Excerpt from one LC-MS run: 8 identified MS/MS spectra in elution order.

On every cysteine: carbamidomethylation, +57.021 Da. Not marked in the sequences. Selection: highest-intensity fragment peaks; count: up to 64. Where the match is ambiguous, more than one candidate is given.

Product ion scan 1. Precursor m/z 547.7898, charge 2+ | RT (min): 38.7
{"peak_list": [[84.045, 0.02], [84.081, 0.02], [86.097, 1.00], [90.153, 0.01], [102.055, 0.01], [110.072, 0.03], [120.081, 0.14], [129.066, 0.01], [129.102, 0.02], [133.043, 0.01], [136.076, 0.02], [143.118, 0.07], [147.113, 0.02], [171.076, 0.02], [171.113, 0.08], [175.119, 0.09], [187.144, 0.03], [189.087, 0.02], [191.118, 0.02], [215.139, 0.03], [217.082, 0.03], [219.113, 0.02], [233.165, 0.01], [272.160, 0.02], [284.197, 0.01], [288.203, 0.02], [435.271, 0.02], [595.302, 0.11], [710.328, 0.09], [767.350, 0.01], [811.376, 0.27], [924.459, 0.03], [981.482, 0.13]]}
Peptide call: LGITDCFLR (0.99)
Modifications: only the fixed ones
Molecular formula: C48H79N13O14S
Precursor error: +5.5 ppm
Protein's organism: Roseburia intestinalis
Order taken from the database: none
Marked peaks: 86.097 immonium L/I | 811.376 y6 | 120.081 immonium F | 981.482 y8 | 595.302 y4 | 710.328 y5 | 175.119 y1 | 171.113 b2 | 143.118 a2 | 215.139 int. IT | 924.459 y7 | 217.082 int. TD | 187.144 int. IT-CO | 189.087 int. TD-CO | 435.271 y3 | 272.160 int. GIT | 288.203 y2 | 284.197 b3 | 133.043 immonium C(cam)

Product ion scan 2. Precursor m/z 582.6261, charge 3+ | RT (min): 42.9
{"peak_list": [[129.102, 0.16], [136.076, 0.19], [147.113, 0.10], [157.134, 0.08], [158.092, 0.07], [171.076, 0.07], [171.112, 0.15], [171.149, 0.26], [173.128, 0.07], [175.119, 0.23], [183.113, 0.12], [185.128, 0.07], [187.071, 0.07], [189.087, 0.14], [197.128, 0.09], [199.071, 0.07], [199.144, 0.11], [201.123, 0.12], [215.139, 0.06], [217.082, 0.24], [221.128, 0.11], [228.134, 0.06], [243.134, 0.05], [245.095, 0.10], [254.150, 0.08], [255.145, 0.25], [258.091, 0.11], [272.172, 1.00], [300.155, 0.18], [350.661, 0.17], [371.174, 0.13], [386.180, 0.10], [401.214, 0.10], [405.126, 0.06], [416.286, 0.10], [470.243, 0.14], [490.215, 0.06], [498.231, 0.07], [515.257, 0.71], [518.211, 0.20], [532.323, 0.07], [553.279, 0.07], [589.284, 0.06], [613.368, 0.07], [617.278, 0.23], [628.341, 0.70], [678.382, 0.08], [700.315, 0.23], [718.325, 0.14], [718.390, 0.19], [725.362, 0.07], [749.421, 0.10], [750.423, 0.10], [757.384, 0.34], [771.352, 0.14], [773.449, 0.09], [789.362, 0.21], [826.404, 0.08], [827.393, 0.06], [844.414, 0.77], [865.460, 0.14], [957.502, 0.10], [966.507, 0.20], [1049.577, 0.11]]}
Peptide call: M[+15.9949]PCLVTALSELNEPR (0.99)
Modifications: oxidation on M1
Molecular formula: C73H124N20O25S2
Precursor error: +4.4 ppm
Protein's organism: Roseburia intestinalis
Order taken from the database: M1-P2
Marked peaks: 272.172 y2 | 844.414 y7 | 515.257 y4 | 628.341 y5 | 757.384 y6 | 255.145 y2-NH3 | 217.082 int. SE | 617.278 b5 | 700.315 b6-H2O | 175.119 y1 | 789.362 b7 | 518.211 b4 | 771.352 b7-H2O | 718.325 b6 | 470.243 y8-H2O++ | 189.087 int. SE-CO | 371.174 int. PCL | 201.123 int. VT | 183.113 int. VT-H2O | 258.091 int. PC | 957.502 y8 | 401.214 y3 | 245.095 b2 | 157.134 int. AL-CO | 826.404 y7-H2O | 553.279 b5-CH4SO | 498.231 y4-NH3 | 199.071 int. SE-H2O | 185.128 int. AL | 158.092 y1-NH3 | 725.362 b7-CH4SO | 173.128 int. VT-CO | 490.215 a4 | 405.126 b3 | 215.139 int. EL-CO | 228.134 int. LN | 589.284 a5 | 827.393 y7-NH3 | 243.134 int. EL
Likely interfering peptide: VVTFGEIMLR/2 at m/z 582.83, with 199.144 b2 | 532.323 y4 | 718.390 y6 | 865.460 y7 | 966.507 y8

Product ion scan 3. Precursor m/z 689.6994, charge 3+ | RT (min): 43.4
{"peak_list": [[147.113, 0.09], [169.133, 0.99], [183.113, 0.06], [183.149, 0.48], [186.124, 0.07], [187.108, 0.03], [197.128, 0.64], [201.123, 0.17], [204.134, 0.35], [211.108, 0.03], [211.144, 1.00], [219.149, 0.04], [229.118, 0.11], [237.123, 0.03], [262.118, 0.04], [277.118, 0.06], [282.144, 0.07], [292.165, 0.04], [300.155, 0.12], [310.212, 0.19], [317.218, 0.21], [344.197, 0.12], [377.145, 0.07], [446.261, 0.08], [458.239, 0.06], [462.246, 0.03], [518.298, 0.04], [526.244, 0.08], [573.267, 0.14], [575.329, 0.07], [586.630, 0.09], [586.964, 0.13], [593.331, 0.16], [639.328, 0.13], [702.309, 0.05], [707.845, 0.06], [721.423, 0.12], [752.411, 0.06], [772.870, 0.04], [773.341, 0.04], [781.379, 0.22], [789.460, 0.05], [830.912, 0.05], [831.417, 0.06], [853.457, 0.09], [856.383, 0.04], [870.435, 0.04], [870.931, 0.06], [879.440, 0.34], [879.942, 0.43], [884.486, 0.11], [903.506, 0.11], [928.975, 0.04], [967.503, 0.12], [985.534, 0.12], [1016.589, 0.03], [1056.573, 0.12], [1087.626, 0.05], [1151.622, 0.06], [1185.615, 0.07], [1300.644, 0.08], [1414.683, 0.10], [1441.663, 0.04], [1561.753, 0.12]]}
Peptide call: LPVPVFNDEATYKFEIGK (0.99)
Modifications: none
Molecular formula: C98H147N21O28
Precursor error: +1.9 ppm
Protein's organism: Roseburia intestinalis
Order taken from the database: L1-P2
Marked peaks: 211.144 b2 | 169.133 int. PV-CO | 197.128 int. PV | 183.149 a2 | 879.942 y15++ iso1 | 204.134 y2 | 879.440 y15++ | 781.379 y13++ | 317.218 y3 | 310.212 b3 | 593.331 y5 | 573.267 int. PVFND | 586.964 y15+++ iso1 | 344.197 int. PVF | 1561.753 y13 | 1056.573 y9 | 985.534 y8 | 721.423 y6 | 884.486 y7 | 1414.683 y12 | 147.113 y1 | 586.630 y15+++ | 446.261 y4 | 1300.644 y11 | 186.124 y2-H2O | 1185.615 y10 | 377.145 int. FND | 458.239 int. PVFN | 870.931 y15-NH3++ | 707.845 y12++ | 277.118 int. FE | 831.417 y14++ iso1 | 830.912 y14++ | 702.309 int. PVFNDE | 262.118 int. FN | 928.975 y16++ | 518.298 int. KFEI | 772.870 y13-NH3++ | 292.165 int. YK | 870.435 y15-H2O++ | 187.108 y2-NH3
Likely interfering peptide: EVALNTIIFM[+15.9949]GR/2 at m/z 690.37, with 229.118 b2 | 300.155 b3 | 526.244 y4 | 639.328 y5 | 752.411 y6 | 853.457 y7 | 967.503 y8 | 1151.622 y10

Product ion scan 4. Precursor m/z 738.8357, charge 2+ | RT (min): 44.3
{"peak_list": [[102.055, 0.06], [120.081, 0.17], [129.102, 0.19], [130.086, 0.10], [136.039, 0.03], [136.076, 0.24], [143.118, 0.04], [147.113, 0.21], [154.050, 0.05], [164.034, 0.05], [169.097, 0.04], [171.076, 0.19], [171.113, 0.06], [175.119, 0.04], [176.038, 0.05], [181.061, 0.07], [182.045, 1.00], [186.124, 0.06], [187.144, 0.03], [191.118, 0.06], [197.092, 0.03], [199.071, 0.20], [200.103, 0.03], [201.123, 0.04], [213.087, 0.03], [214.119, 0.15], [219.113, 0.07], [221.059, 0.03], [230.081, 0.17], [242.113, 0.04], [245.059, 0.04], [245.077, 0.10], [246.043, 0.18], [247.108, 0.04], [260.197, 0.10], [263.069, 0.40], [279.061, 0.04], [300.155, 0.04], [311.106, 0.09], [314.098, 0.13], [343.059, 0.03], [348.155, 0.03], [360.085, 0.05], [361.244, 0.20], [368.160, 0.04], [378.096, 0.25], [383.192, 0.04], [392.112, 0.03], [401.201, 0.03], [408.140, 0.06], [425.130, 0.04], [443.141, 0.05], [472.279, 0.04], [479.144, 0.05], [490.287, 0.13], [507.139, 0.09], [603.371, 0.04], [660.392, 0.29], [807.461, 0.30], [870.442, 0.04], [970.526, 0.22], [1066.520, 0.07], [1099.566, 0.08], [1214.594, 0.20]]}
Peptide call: DM[+15.9949]DEYFGLETLK (0.99)
Modifications: oxidation on M2
Molecular formula: C65H97N13O24S
Precursor error: +5.3 ppm
Protein's organism: Roseburia intestinalis
Order taken from the database: D1-M2
Marked peaks: 263.069 b2 | 807.461 y7 | 660.392 y6 | 378.096 b3 | 136.076 immonium Y | 970.526 y8 | 147.113 y1 | 199.071 b2-CH4SO | 361.244 y3 | 1214.594 y10 | 129.102 y1-H2O | 120.081 immonium F | 490.287 y4 | 314.098 b3-CH4SO | 130.086 y1-NH3 | 245.077 int. DE | 260.197 y2 | 507.139 b4 | 1099.566 y9 | 408.140 int. DEY | 102.055 immonium E | 171.113 int. GL | 360.085 b3-H2O | 443.141 b4-CH4SO | 479.144 a4 | 245.059 b2-H2O | 603.371 y5 | 472.279 y4-H2O | 300.155 int. GLE | 143.118 int. GL-CO | 368.160 int. YFG | 392.112 int. M[+15.9949]DE | 401.201 int. GLET

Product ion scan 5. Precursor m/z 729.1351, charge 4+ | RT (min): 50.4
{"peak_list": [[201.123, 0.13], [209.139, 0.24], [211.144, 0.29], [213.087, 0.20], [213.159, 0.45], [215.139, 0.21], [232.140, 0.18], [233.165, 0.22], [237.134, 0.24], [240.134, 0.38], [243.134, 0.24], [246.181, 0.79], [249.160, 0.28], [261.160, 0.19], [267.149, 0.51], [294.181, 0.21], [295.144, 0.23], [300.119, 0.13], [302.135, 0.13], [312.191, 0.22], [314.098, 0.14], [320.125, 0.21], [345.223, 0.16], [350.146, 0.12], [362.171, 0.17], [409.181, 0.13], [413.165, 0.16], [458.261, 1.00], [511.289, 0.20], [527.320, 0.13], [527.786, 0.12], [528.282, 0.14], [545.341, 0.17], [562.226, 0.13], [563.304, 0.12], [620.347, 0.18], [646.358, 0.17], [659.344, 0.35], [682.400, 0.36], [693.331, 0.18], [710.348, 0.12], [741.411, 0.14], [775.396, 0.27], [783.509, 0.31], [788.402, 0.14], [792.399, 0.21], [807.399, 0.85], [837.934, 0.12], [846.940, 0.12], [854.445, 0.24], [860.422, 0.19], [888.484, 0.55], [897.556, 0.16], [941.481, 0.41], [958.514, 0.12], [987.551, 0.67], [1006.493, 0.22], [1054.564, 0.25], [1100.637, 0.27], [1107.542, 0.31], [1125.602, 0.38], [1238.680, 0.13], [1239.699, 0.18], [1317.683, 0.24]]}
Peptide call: IVEGKVDFVIFFSDPLTAQPHDPDVK (0.99)
Modifications: none
Molecular formula: C136H205N31O40
Precursor error: +5.2 ppm
Order taken from the database: I1-V2, E3-K5, V6-D7, F11-D14, P15-L16, A18-Q19, H21-D22, P23-D24, V25-K26
Marked peaks: 458.261 y4 | 807.399 y7 | 246.181 y2 | 987.551 b9 | 888.484 b8 | 213.159 b2 | 659.344 y12++ | 1107.542 y10 | 1100.637 b10 | 1317.683 y12 | 1006.493 y9 | 312.191 int. PLT | 294.181 int. PLT-H2O | 511.289 int. PLTAQ | 362.171 int. VDF | 741.411 b7 | 300.119 int. SDP | 527.320 b5 | 562.226 int. PHDPD | 350.146 int. PHD | 710.348 y6

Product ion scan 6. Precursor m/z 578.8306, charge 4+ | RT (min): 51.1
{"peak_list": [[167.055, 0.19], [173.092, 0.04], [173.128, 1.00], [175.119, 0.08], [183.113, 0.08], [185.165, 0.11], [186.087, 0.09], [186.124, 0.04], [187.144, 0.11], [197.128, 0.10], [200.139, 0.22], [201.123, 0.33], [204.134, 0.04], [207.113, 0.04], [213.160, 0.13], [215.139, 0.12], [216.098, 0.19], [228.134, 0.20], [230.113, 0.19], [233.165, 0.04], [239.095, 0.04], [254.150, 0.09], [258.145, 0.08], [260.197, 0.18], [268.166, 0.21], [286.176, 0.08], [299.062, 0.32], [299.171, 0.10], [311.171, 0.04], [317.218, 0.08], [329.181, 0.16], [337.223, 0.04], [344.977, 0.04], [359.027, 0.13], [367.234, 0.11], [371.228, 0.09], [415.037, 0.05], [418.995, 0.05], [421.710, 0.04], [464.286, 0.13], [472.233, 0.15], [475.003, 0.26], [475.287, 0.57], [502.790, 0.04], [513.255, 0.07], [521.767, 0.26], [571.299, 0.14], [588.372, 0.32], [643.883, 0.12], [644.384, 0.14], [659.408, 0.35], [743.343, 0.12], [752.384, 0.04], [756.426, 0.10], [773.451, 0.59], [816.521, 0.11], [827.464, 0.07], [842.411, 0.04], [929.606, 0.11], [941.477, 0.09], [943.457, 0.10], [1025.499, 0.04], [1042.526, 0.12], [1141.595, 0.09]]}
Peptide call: SLGSNNKQNVVLATINALSQLK (0.90)
Modifications: none
Molecular formula: C99H174N30O33
Precursor error: +3.2 ppm
Protein's organism: Roseburia intestinalis
Order taken from the database: S1-L2, S4-N9, L12-I15, S19-Q20, L21-K22
Marked peaks: 173.128 a2 | 773.451 y7 | 475.287 y4 | 659.408 y6 | 201.123 b2 | 588.372 y5 | 521.767 b10++ | 200.139 int. IN-CO | 228.134 int. IN | 216.098 int. SQ | 260.197 y2 | 329.181 int. TIN | 472.233 b9++ | 571.299 b11++ | 213.160 int. VL | 215.139 int. TI | 1042.526 b10 | 185.165 int. VL-CO | 187.144 int. TI-CO | 943.457 b9 | 299.171 int. INA | 197.128 int. TI-H2O | 756.426 y7-NH3 | 1141.595 b11 | 186.087 int. NA | 371.228 y3-NH3 | 258.145 b3 | 286.176 y5-NH3++ | 183.113 b2-H2O | 513.255 b10-NH3++ | 173.092 int. AT | 1025.499 b10-NH3 | 311.171 int. TIN-H2O

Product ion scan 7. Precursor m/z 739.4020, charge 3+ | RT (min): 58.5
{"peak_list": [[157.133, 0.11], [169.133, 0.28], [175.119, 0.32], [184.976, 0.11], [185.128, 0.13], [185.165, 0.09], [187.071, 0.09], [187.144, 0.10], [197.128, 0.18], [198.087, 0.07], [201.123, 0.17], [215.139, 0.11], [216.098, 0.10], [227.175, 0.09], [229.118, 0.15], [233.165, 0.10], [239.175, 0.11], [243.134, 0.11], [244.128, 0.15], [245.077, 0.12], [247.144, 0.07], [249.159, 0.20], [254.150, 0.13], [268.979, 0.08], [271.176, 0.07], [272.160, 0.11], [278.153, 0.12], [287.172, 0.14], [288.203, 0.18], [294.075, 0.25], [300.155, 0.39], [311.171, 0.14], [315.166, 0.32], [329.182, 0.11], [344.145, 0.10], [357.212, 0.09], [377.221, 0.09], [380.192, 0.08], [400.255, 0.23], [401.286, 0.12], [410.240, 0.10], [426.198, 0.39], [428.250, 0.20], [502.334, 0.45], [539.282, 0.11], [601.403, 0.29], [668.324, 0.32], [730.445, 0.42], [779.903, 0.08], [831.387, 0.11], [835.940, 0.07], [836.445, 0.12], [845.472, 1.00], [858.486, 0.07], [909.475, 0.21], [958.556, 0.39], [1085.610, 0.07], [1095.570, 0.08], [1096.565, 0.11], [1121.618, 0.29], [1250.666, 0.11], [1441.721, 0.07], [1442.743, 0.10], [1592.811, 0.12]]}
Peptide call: IASGVPVGGDLEYIDEVTLLR (0.99)
Modifications: none
Molecular formula: C99H162N24O33
Precursor error: +4.8 ppm
Protein's organism: Roseburia intestinalis
Order taken from the database: I1-A2, P6-V7, G8-L11
Marked peaks: 845.472 y7 | 502.334 y4 | 730.445 y6 | 958.556 y8 | 426.198 int. PVGGD | 315.166 int. ASGV | 175.119 y1 | 601.403 y5 | 1121.618 y9 | 169.133 int. VP-CO | 400.255 a5 | 428.250 b5 | 197.128 int. VP | 288.203 y2 | 201.123 int. VT | 229.118 int. DL | 244.128 int. SGV | 311.171 b4-H2O | 185.128 b2 | 254.150 b3-H2O | 1592.811 y14 | 245.077 int. DE | 401.286 y3 | 243.134 int. LE | 215.139 int. TL | 329.182 b4 | 1096.565 b12 iso1 | 539.282 int. PVGGDL | 1250.666 y10 | 272.160 b3 | 157.133 a2 | 216.098 int. ASG | 410.240 b5-H2O | 344.145 int. DEV | 187.144 int. TL-CO | 227.175 int. LL | 357.212 y6-NH3++ | 1095.570 b12 | 198.087 int. ASG-H2O | 271.176 y2-NH3

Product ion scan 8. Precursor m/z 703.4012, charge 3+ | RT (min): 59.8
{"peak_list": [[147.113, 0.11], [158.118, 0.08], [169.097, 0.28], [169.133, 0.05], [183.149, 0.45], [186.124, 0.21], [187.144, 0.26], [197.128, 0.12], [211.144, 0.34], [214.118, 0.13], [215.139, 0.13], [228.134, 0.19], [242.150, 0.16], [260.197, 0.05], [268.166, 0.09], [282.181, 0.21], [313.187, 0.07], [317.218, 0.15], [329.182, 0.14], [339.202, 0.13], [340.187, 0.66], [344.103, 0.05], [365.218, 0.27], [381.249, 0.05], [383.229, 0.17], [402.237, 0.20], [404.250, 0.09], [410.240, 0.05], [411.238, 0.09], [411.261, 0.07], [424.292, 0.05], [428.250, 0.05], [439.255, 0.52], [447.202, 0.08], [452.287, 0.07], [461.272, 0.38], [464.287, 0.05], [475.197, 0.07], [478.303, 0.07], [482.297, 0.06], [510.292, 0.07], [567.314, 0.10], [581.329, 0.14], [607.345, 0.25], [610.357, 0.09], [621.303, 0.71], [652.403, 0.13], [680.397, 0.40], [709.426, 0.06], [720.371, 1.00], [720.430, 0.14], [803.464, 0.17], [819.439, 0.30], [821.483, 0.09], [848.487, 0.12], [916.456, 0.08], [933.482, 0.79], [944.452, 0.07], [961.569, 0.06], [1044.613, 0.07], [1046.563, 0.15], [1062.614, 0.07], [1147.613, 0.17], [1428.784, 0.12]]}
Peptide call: AGLPIEVPAITINVVCGSGLK (0.99)
Modifications: only the fixed ones
Molecular formula: C94H162N24O28S
Precursor error: +5.1 ppm
Order taken from the database: A1-L3, P8-A9
Marked peaks: 720.371 y7 | 933.482 y9 | 621.303 y6 | 340.187 int. PIE | 439.255 int. PIEV | 183.149 int. LP-CO | 680.397 b7 | 461.272 y5 | 211.144 int. LP | 819.439 y8 | 169.097 int. PA | 187.144 int. IT-CO | 607.345 int. PIEVPA | 282.181 int. PAI | 186.124 int. NV-CO | 228.134 int. IN | 1147.613 y11 | 383.229 int. PAIT | 242.150 b3 | 1046.563 y10 | 317.218 y3 | 329.182 int. TIN | 581.329 b6 | 339.202 b4 | 652.403 a7 | 215.139 int. IT | 214.118 int. NV | 848.487 b9 | 197.128 int. VP | 1428.784 y14 | 147.113 y1 | 610.357 int. PAITIN | 268.166 int. GLP | 404.250 y4 | 916.456 y9-NH3 | 313.187 int. NVV | 1044.613 b11-H2O | 1062.614 b11 | 452.287 b5 | 961.569 b10 | 169.133 int. VP-CO | 381.249 int. GLPI | 428.250 int. TINV | 424.292 a5 | 260.197 y2

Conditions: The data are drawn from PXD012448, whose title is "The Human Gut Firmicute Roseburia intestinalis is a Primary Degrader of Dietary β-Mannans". Species sampled: Roseburia intestinalis L1-82. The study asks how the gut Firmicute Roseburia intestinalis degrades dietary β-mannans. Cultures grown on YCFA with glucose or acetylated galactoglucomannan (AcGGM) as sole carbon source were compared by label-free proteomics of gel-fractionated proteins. Conditions of this sample: strain: L1-82; genome: PRJNA30005; medium: YCFA with 0.5% acetylated galactoglucomannan; time: mid-exponential phase. Proteins were proteolysed with trypsin. Spectra from Q Exactive, fragmentation method HCD.